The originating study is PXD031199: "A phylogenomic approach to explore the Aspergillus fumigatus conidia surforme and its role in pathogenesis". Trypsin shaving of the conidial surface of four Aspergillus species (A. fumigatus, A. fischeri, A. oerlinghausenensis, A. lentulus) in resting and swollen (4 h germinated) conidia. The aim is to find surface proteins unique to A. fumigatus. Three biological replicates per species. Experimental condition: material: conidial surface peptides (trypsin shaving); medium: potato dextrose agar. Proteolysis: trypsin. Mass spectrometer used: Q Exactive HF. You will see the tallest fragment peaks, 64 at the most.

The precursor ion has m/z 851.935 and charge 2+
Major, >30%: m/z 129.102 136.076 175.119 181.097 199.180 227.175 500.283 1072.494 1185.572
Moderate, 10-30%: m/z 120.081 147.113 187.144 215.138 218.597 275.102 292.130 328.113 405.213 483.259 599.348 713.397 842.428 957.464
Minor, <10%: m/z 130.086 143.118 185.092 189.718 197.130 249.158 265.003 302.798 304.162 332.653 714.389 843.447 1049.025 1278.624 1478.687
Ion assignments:
136.08	imm Y
175.12	y(1)
197.13	int VP
199.18	a(2)
227.18	b(2)
292.13	int YQ
304.16	y(2)
405.21	int LYQ
483.26	y(4)-NH3
500.28	y(4)
599.35	y(5)
713.40	y(6)
842.43	y(7)
957.46	y(8)
1072.49	y(9)
1185.57	y(10)
Possible peptides: {"LLYQLDDENVPVER": 0.99}
PTMs: none; Molecular formula: C75H119N19O26; Theoretical neutral mass: 1701.8574 Da; Backbone bonds with an ion: 10 of 13; Precursor neutral mass: 1701.855 Da